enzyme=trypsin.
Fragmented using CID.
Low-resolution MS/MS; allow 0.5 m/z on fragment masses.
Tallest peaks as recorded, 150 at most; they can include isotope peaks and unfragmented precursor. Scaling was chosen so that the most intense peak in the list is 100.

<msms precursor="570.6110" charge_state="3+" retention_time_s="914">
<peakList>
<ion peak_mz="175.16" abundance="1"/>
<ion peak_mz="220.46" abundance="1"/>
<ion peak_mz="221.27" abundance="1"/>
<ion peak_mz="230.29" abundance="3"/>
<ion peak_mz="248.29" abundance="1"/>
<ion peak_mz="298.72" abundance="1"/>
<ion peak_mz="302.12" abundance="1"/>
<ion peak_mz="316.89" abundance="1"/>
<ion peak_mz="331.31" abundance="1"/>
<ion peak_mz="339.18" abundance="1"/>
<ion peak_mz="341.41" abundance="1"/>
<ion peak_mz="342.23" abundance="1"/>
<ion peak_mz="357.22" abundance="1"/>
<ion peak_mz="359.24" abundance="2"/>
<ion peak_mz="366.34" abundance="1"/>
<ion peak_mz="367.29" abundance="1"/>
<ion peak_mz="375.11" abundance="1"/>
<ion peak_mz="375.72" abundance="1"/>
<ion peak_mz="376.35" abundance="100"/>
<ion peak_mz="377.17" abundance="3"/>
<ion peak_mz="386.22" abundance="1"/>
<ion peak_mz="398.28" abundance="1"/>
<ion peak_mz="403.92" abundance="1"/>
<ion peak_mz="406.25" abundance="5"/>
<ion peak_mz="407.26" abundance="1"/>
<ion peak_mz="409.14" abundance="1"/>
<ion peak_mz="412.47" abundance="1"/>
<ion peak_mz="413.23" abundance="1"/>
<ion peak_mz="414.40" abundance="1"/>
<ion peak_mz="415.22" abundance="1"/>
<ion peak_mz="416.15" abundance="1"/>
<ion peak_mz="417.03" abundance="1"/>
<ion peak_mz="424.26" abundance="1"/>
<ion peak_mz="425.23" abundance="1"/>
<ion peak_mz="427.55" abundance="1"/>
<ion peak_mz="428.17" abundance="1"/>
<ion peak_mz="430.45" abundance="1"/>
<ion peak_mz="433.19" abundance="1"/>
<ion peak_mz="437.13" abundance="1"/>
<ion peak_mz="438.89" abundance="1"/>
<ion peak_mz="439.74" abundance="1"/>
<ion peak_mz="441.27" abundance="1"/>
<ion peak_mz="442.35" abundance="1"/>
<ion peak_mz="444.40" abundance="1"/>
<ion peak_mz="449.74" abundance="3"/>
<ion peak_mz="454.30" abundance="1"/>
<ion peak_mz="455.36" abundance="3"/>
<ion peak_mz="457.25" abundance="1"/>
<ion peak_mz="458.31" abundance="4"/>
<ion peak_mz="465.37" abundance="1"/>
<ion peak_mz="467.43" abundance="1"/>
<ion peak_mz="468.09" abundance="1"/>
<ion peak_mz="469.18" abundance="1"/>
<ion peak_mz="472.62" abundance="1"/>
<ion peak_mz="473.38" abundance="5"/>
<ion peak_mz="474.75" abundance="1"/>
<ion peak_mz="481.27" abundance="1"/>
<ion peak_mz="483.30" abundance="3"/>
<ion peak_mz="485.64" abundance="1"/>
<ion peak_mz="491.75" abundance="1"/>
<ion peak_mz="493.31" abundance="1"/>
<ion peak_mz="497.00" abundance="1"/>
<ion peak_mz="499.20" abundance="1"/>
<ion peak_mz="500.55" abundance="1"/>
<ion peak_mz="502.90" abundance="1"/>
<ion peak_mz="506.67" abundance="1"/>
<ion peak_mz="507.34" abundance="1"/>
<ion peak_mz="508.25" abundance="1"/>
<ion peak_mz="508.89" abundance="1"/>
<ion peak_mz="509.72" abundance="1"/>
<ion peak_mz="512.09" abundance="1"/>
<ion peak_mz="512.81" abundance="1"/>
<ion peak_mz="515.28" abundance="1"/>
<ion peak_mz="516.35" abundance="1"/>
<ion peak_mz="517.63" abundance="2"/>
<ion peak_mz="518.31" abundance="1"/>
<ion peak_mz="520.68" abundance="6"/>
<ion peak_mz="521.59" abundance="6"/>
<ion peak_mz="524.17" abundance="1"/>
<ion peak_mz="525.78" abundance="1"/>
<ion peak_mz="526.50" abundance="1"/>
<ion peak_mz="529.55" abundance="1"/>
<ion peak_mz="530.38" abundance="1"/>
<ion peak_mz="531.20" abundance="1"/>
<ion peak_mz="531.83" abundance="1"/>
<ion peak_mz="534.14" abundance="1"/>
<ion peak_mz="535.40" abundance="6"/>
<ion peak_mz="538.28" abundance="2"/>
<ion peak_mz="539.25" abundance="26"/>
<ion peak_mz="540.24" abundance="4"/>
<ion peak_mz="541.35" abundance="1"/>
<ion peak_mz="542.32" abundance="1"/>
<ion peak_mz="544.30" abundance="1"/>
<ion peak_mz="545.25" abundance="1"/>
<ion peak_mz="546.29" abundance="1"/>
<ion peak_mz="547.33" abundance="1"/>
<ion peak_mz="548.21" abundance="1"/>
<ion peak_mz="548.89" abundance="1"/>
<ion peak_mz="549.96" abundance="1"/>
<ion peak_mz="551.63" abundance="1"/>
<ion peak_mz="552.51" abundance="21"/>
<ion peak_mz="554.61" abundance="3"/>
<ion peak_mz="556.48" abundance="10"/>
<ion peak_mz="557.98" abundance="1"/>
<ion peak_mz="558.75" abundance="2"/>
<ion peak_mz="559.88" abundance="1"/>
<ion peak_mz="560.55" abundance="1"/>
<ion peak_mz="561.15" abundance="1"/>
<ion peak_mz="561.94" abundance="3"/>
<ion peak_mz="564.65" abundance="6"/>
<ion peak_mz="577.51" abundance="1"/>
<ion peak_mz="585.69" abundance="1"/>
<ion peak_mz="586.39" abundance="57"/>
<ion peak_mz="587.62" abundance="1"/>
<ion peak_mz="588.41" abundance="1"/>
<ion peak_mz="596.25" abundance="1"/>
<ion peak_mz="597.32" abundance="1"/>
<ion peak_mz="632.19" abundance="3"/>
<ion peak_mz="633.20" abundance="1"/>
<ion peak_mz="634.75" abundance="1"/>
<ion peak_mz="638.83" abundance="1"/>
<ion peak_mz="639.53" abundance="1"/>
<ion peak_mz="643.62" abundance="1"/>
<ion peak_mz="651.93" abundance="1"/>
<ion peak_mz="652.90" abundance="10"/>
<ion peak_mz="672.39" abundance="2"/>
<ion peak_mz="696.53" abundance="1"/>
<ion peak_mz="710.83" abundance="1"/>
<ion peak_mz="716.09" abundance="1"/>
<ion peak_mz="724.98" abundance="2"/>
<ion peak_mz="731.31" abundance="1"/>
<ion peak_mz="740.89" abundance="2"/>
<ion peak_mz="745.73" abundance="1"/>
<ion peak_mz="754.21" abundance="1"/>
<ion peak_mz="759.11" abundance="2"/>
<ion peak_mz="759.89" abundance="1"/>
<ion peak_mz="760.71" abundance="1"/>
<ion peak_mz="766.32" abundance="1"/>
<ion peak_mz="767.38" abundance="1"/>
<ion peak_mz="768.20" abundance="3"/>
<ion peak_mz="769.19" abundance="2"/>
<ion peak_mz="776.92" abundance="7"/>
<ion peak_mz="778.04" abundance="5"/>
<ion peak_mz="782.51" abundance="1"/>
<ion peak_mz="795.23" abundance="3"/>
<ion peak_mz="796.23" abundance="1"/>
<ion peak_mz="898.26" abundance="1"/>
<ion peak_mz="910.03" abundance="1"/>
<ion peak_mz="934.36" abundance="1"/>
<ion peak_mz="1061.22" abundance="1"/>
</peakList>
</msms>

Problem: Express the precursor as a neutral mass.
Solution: 1708.811 Da, i.e. (m/z − 1.00728) × 3.

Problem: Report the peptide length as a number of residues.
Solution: Length: 13 residues.

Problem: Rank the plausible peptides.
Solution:
#1 [TMT6plex]-HGDGYRYPESGSR - near certain

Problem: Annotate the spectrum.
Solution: y5+ = 535.40, y6+ = 632.19, y7+ = 795.23, y10++ = 586.39, y12++ = 672.39, b3+ = 539.25, b6++ = 458.31, b9++ = 652.90, b11++ = 724.98, b12++ = 768.20, p-H2O+++ = 564.65, b3+ iso1 = 540.24, y6+ iso1 = 633.20, y7+ iso1 = 796.23

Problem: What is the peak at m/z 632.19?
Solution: m/z 632.19 is assigned as y6+, that is, the last 6 residues (PESGSR), charge 1+.